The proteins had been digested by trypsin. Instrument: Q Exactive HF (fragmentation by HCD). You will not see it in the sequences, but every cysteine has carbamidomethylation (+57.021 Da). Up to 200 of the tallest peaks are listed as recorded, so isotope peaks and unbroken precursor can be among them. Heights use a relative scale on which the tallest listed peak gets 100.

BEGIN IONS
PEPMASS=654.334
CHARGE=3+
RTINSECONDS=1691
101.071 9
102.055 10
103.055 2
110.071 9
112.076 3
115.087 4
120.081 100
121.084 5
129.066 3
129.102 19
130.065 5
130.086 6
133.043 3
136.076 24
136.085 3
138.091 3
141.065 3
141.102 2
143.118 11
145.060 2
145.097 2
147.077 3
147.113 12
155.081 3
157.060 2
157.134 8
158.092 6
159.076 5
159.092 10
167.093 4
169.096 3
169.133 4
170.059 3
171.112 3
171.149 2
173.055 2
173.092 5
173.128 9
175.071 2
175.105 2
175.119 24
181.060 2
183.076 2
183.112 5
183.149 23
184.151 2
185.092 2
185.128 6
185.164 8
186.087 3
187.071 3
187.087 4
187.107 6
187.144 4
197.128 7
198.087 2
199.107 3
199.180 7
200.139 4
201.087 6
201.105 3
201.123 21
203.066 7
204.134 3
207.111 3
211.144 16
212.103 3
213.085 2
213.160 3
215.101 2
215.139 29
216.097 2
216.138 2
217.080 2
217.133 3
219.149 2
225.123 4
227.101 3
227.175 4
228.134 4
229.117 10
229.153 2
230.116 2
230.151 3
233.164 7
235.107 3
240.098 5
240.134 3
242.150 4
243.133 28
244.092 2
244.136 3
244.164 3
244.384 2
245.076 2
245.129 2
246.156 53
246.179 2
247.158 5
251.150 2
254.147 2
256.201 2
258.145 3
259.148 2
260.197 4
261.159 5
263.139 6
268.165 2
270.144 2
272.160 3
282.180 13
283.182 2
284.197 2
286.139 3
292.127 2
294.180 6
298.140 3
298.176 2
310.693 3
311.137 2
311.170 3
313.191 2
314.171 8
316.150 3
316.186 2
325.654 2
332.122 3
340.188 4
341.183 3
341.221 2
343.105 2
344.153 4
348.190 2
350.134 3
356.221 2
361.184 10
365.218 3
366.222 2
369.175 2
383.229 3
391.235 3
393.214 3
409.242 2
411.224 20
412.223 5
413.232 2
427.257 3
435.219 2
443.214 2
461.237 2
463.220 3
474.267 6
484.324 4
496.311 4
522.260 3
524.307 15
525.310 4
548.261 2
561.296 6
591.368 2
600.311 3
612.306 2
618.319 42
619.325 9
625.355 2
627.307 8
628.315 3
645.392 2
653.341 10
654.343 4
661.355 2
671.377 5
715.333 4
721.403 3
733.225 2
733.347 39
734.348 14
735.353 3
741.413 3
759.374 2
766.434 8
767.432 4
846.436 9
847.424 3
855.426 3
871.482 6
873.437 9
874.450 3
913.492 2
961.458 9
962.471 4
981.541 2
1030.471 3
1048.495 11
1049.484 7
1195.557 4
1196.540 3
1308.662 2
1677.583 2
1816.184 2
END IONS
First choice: IEPIAELFSDLDGSIDAR (prob. 0.95)
Chemical formula: C86H137N21O31; Theoretical neutral mass: 1959.9789 Da; Matched intensity: 61%; Bond coverage: 14 of 17; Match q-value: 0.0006; Residues whose order the peaks leave open: I1-E2, I4-A5, E6-L7
Peak annotations: 120.08 Imm-F, 246.16 y2, 618.32 y6, 733.35 y7, 215.14 a2, 243.13 b2, 175.12 y1, 183.15 int PI-28, 201.12 int SI, 411.22 int EPIA, 211.14 int PI, 524.31 b5, 734.35 y7 M+1, 282.18 int PIA, 1048.50 y10, 229.12 int DL, 361.18 y3, 102.06 Imm-E, 619.33 y6 M+1, 846.44 y8, 961.46 y9, 173.13 int SI-28, 314.17 int IAE, 157.13 int IA-28, 766.43 b7, 203.07 int SD, 233.16 int LF-28, 185.13 int IA, 201.09 int AE, 474.27 y4, 561.30 y5, 158.09 y1-17, 671.38 int PIAELF, 159.08 int DA-28, 121.08 Imm-F M+1, 261.16 int LF, 412.22 int EPIA M+1, 183.11 int SI-18, 173.09 int AE-28, 247.16 y2 M+1, 767.43 b7 M+1, 1195.56 y11, 340.19 b3, 715.33 y7-18, 344.15 y3-17, 225.12 b2-18, 496.31 a5, 525.31 b5 M+1, 350.13 int FSD, 235.11 int FS, 199.11 int EP-28, 463.22 int LFSD, 298.14 int SDL-18, 227.10 int EP, 258.15 int GSI, 207.11 int FS-28, 286.14 int LDG, 332.12 int FSD-18, 735.35 y7 M+2, 316.15 int SDL, 600.31 y6-18, 427.26 int IAEL, 240.13 int GSI-18, 244.14 b2 M+1, 187.07 int DA, 1030.47 y10-18, 175.07 int SD-28, 348.19 int LFS, 461.24 int AELF, 283.18 int PIA M+1, 145.06 int GS, 173.06 int DG, 183.08 int AE-18, 184.15 int PI-28 M+1